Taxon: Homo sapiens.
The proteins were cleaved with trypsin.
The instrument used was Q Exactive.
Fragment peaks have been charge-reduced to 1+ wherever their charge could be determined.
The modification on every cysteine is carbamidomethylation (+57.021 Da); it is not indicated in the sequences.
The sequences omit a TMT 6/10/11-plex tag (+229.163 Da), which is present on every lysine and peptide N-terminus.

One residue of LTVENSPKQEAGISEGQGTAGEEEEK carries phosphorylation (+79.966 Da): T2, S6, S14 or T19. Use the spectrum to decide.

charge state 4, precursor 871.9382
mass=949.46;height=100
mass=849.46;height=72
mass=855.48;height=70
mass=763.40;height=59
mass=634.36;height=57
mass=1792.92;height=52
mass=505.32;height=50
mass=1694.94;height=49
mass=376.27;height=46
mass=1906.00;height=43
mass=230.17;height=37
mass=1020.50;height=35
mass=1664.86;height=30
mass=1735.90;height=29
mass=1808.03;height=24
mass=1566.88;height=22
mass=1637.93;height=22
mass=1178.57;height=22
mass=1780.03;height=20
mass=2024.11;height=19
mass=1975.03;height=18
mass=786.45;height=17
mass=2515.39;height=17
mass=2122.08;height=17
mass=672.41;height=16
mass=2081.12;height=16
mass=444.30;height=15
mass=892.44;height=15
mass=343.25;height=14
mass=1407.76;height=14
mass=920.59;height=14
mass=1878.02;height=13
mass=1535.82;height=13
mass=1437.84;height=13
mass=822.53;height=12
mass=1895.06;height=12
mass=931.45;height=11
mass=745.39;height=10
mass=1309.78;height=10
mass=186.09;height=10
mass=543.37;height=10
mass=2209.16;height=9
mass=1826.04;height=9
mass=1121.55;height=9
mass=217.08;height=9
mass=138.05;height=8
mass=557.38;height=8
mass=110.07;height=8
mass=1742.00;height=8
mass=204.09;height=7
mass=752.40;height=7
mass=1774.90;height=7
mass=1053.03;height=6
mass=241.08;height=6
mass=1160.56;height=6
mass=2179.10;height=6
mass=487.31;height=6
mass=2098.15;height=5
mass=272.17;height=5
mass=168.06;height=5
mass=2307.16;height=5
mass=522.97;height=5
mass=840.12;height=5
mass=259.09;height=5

S6 is the modified position, so the peptide reads LTVENS(ph)PKQEAGISEGQGTAGEEEEK. b2 at 444.30, b4 at 672.41 and b5 at 786.45 can be explained by S6 but not by T2. It is S6, and not S14, that fits b10 at 1664.86, b12 at 1792.92 and b13 at 1906.00. A modification at S6 accounts for b10 at 1664.86, b12 at 1792.92 and b13 at 1906.00, whereas one at T19 does not.

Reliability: 99%
What each peak is:
y1: 376.27
y2: 505.32
y3: 634.36
y4: 763.40
y5: 892.44
y6: 949.46
y7: 1020.50
y8: 1121.55
y9: 1178.57
b1: 343.25
b2: 444.30
b3: 543.37
b4: 672.41
b5: 786.45
b8: 1407.76
b9: 1535.82
b10: 1664.86
b11: 1735.90
b12: 1792.92
b13: 1906.00
b15: 2122.08
b16: 2179.10
b17: 2307.16
y2-H2O: 487.31
y4-H2O: 745.39
y6-H2O: 931.45
y9-H2O: 1160.56
b6-H3PO4: 855.48
b8-H3PO4: 1309.78
b9-H3PO4: 1437.84
b10-H3PO4: 1566.88
b11-H3PO4: 1637.93
b12-H3PO4: 1694.94
b12-H2O: 1774.90
b13-H3PO4: 1808.03
b14-H3PO4: 1895.06
b14-H2O: 1975.03
b15-H3PO4: 2024.11
b15-NH3 2+: 1053.03
b16-H3PO4: 2081.12
b17-H3PO4: 2209.16
int(GQ): 186.09
int(SE): 217.08
int(EE-H2O): 241.08
int(EE): 259.09
cleaved tag: 230.17